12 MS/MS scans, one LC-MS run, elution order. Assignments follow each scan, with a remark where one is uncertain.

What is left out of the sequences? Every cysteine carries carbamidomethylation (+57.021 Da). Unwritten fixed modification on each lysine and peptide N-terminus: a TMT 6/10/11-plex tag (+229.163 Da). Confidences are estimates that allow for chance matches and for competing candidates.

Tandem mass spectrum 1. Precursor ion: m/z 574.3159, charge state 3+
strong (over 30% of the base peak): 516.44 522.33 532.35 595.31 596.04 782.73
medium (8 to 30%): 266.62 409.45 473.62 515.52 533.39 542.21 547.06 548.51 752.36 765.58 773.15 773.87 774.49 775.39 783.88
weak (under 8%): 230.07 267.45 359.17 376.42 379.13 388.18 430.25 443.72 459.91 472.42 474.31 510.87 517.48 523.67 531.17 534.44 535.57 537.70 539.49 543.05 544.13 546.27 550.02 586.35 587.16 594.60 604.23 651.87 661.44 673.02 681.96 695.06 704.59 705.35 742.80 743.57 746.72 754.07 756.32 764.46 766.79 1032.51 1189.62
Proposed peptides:
* EASSGREGADKR - strong, 95%
Protein's organism: Pelagomonas calceolata
Ions assigned:
b10++	595.31
y2	532.35
b11+++	516.44
y2++	266.62
y2 M+1	533.39
b6++	409.45
b11++	773.87
b7++	473.62
b4	604.23
b10	1189.62
b1	359.17
b9++	537.70
y11++	681.96
b2	430.25
b5	661.44

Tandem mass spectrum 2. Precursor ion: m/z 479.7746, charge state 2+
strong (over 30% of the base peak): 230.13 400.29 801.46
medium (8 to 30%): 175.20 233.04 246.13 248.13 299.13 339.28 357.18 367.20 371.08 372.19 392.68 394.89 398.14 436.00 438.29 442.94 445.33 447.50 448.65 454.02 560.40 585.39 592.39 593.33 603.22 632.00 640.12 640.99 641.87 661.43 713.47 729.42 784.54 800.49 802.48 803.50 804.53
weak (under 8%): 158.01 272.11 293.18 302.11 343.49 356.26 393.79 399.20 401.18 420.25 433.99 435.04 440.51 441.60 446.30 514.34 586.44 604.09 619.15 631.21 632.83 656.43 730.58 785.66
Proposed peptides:
* HFAAGAR - moderate, 70%
Ions assigned:
y6	592.39
b1	367.20
b3	585.39
y1	175.20
b6	784.54
y2	246.13
y5	445.33
a1	339.28
y6 M+1	593.33
b5	713.47
b3 M+1	586.44
b2	514.34
y4-H2O	356.26
b6 M+1	785.66
b4	656.43

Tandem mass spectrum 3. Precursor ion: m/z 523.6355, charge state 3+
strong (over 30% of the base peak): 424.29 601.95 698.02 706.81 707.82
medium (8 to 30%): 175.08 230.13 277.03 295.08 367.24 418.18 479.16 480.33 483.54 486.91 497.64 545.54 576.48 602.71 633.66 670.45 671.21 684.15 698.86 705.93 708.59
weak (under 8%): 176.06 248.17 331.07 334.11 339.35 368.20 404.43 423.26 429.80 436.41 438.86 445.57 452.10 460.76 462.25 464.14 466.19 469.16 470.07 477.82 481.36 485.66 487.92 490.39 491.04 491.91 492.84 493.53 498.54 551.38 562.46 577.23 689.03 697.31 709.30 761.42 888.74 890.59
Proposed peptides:
* HIAGKGENER - strong, 95%
Protein's organism: Pelagomonas calceolata
Ions assigned:
y9++	601.95
b9++	698.02
y8++	545.54
b7++	576.48
b1	367.24
b8++	633.66
b2	480.33
b5++	483.54
y3	418.18
y1	175.08
b1 M+1	368.20
b3	551.38

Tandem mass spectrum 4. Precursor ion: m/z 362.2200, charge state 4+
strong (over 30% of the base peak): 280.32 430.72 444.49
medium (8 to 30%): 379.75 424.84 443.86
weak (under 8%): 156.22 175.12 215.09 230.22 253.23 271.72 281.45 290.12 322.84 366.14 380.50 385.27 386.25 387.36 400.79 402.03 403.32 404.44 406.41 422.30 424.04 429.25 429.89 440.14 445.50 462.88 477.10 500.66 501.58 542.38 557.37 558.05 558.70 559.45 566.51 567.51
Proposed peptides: unassigned

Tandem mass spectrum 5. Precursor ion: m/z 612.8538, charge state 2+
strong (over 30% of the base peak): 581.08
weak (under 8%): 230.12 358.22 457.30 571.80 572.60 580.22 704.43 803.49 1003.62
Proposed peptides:
* QVSGTM[Oxidation]K - very weak, 35%
Ions assigned:
b2	457.30

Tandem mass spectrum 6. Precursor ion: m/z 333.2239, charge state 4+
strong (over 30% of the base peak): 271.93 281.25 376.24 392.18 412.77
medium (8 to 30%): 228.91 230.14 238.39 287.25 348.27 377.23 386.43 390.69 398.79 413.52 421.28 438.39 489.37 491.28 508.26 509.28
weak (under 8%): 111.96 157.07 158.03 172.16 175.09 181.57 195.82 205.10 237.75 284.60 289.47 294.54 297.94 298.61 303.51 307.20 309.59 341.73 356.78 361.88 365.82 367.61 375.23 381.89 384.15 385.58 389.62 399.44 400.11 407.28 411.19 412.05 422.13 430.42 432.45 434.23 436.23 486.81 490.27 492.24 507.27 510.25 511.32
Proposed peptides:
* RRAVEIK - moderate, 70%
Ions assigned:
b5+++	281.25
b2++	271.93
y1	376.24
b5++	421.28
y2	489.37
b4+++	238.39
y1 M+1	377.23
y2 M+1	490.27

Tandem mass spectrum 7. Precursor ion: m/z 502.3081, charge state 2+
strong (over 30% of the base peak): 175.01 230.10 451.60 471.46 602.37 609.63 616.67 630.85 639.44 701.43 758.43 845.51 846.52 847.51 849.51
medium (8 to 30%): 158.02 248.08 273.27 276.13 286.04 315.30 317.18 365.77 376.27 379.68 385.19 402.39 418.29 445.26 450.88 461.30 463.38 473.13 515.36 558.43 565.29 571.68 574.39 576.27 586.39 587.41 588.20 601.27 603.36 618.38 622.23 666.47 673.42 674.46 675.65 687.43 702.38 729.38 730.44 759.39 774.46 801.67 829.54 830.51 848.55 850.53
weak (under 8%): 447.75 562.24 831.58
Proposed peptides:
* STALVGAR - very strong, 98%
Protein's organism: Pelagomonas calceolata
Ions assigned:
b4	602.37
b5	701.43
b6	758.43
y1	175.01
b7	829.54
b5 M+1	702.38
b4 M+1	603.36
b2	418.29
y7	687.43
y6	586.39
a3	461.30
y4	402.39
b6 M+1	759.39
b1	317.18
b7 M+1	830.51
y5	515.36
y4-NH3	385.19

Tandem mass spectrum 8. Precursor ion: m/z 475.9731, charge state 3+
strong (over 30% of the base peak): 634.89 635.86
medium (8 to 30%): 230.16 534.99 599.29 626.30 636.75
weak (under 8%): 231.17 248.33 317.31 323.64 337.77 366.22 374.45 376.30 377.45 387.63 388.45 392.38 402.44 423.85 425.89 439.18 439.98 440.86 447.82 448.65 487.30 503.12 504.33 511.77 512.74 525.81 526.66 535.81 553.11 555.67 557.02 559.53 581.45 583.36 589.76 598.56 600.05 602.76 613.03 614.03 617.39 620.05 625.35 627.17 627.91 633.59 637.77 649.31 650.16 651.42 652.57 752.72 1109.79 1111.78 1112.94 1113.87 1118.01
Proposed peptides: no confident match

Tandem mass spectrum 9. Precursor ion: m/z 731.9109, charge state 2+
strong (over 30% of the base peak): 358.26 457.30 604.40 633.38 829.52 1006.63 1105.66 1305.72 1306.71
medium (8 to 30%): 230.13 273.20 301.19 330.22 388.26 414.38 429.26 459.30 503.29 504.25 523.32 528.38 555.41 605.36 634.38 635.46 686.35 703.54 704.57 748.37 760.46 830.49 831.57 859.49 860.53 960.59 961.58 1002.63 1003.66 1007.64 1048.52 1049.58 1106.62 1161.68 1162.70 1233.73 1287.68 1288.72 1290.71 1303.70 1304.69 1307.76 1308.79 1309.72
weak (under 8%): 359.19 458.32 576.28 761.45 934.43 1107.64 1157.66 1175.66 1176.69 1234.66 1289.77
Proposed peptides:
* QVFVQESQLR - strong, 95%
Ions assigned:
b3	604.40
b1	358.26
y8	1006.63
y9	1105.66
b2	457.30
y4	503.29
b4	703.54
b6	960.59
y8 M+1	1007.64
y7	859.49
a1	330.22
a2	429.26
y9 M+1	1106.62
b6 M+1	961.58
b4 M+1	704.57
y7 M+1	860.53
y6	760.46
y4 M+1	504.25
b4-NH3	686.35
b3 M+1	605.36
b2 M+1	458.32
b8-H2O	1157.66
b8	1175.66
a3	576.28
b1 M+1	359.19

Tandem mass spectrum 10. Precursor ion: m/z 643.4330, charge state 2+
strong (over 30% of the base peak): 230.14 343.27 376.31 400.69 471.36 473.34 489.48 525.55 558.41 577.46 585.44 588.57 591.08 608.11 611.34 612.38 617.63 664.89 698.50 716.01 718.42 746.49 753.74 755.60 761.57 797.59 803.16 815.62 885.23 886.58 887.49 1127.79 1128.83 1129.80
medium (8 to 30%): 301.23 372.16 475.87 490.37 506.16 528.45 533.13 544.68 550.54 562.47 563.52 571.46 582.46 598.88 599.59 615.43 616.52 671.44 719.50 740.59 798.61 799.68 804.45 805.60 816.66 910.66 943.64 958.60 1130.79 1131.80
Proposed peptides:
* LQGGLVIK - strong, 95%
Protein's organism: Pelagomonas calceolata
Ions assigned:
y1	376.31
y2	489.48
y6	815.62
b1	343.27
b6	797.59
b5	698.50
y3	588.57
b2	471.36
b4	585.44
y5-H2O	740.59
y2 M+1	490.37
y7	943.64
b7	910.66
b3	528.45
y6 M+1	816.66
y3-NH3	571.46

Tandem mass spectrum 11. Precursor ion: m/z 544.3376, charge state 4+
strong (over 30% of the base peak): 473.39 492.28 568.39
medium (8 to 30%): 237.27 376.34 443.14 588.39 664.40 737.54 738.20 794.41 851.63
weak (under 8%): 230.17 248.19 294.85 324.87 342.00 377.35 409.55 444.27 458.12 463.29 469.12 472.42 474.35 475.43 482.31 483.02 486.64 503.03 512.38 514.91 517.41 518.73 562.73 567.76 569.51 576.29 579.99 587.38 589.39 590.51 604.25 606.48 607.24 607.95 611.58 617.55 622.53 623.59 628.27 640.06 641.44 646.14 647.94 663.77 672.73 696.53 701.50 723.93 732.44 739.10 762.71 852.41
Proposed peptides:
* KRLDQINFLDPK - strong, 95%
Ions assigned:
b10+++	568.39
b8+++	492.28
y2	473.39
y3	588.39
b8++	737.54
b10++	851.63
y1	376.34
y2++	237.27
y11++ or b9++	794.41
b7+++	443.14
b7++	664.40
y2 M+1	474.35
y3 M+1	589.39
y4	701.50
y1 M+1	377.35

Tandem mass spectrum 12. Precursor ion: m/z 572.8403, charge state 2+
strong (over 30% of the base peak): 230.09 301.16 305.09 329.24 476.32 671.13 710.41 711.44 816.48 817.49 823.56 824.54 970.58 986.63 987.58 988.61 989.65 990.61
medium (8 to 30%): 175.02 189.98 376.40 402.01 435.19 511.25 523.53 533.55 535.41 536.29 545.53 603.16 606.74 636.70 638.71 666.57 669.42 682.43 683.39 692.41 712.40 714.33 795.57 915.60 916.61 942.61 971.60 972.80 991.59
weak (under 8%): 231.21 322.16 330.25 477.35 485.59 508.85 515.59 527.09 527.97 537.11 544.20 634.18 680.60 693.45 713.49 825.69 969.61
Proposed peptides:
* VFSFIFR - moderate, 75%
Ions assigned:
b5	823.56
y6	816.48
b4	710.41
y6 M+1	817.49
b6	970.58
b1	329.24
b5 M+1	824.54
b4 M+1	711.44
a1	301.16
b2	476.32
y5	669.42
b6 M+1	971.60
b4-H2O	692.41
y1	175.02
a4	682.43
a3	535.41
a6	942.61
y3	435.19
b2 M+1	477.35
b4-H2O M+1	693.45
y2	322.16

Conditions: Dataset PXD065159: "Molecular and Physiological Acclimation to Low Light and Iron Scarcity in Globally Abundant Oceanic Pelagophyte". This sample is of Pelagomonas calceolata origin. Sample conditions: strain: CCMP1756; material: cells; medium: Aquil synthetic seawater; mixed conditions: iron replete, deplete and resupply at high and low light, day and night, plus pooled reference; fraction: 9. The peptides result from digestion with trypsin. Instrument: LTQ Orbitrap Velos (fragmentation by CID). Fragment m/z values are accurate only to about 0.5.